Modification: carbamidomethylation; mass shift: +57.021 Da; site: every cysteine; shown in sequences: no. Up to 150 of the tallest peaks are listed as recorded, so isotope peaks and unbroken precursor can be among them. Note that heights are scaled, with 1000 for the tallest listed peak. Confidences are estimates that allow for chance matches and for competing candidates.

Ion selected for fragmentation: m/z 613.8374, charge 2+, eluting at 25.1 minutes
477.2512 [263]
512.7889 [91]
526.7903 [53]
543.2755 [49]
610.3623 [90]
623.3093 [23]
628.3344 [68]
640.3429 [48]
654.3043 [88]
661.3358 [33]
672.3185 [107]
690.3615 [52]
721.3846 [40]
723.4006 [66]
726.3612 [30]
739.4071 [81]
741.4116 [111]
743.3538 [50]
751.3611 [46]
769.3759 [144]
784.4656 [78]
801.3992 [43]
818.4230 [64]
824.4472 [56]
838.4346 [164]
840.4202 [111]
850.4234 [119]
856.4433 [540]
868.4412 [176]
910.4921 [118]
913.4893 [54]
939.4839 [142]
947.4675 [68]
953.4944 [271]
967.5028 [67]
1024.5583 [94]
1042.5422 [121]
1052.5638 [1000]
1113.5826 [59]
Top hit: LAEEGKLDPVVG
Estimated confidence: 99%
Theoretical neutral mass: 1225.6554 Da
Matched intensity: 58%
Cleavages seen: 9 of 11
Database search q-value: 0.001
Specificity: one end was not made by the enzyme
Stretches of unproven order: G5-K6, V11-G12
Peak annotations: 477.25: b9++ | 526.79: b10++ | 628.33: b6 | 723.40: b7-H2O | 741.41: b7 | 784.47: y8 | 838.43: b8-H2O | 856.44: b8 | 913.49: y9 | 953.49: b9 | 1042.54: y10 | 1052.56: b10 | 1113.58: y11

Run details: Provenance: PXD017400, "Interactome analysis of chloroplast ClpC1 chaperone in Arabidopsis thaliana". Organism(s): Arabidopsis thaliana. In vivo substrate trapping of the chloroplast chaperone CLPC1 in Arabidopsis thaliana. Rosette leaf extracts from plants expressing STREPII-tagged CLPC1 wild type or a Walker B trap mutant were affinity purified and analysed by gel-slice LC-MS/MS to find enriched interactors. Protease for the digest: trypsin. Tandem mass spectra were obtained on Q Exactive.